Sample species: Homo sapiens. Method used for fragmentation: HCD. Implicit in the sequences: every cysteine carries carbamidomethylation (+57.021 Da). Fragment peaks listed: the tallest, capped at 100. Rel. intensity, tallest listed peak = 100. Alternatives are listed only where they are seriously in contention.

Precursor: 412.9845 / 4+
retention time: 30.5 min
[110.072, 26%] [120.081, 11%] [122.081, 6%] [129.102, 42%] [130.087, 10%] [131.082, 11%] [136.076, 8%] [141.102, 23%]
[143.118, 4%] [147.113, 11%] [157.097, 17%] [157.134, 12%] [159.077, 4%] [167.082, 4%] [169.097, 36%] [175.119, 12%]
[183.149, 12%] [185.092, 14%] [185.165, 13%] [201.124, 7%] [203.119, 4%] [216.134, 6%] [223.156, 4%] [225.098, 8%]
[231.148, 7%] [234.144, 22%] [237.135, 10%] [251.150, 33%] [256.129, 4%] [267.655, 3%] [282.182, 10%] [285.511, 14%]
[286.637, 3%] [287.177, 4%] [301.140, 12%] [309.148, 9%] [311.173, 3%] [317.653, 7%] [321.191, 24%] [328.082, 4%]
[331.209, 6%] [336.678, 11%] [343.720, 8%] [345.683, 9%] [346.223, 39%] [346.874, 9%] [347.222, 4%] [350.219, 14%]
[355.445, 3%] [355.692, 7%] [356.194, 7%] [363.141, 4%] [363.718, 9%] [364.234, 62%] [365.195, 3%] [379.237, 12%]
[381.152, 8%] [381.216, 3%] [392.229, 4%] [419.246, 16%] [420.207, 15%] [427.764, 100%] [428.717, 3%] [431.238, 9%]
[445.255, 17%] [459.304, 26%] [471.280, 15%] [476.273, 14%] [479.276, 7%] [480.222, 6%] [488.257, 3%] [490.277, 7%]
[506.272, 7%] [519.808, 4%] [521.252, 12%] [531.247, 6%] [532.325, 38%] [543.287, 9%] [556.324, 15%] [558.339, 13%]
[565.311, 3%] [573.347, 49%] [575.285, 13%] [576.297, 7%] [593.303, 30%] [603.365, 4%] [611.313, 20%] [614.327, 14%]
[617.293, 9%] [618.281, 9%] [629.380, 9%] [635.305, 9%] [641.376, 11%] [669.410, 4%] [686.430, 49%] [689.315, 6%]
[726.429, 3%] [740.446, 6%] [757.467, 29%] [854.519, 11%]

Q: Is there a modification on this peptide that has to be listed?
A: Nope.

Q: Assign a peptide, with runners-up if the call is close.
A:
- LVHSSSPSPALNGVRK - 99%

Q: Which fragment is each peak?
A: 427.76 y8^2; 686.43 y6; 573.35 y5; 129.10 y1-H2O; 593.30 b6-H2O; 757.47 y7; 459.30 y4; 110.07 immonium H; 611.31 b6; 471.28 y9^2; 556.32 y5-NH3; 285.51 y8^3; 350.22 b3; 185.17 a2; 379.24 y7^2; 854.52 y8; 147.11 y1; 130.09 y1-NH3; 282.18 int. PAL; 345.68 b7-H2O^2; 346.87 y10^3; 343.72 y6^2; 356.19 int. ALNG; 506.27 b5-H2O; 740.45 y7-NH3; 669.41 y6-NH3; 256.13 int. SPA; 287.18 y5^2; 519.81 y10^2

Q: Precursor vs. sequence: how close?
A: +2.0 ppm, based on a calculated m/z of 412.9837.

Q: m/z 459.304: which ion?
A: m/z 459.304 = y4; the last 4 residues (GVRK), charge 1+.

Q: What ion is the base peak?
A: m/z 427.764 = y8^2; the last 8 residues (PALNGVRK), charge 2+.

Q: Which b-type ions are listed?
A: b3 and b6.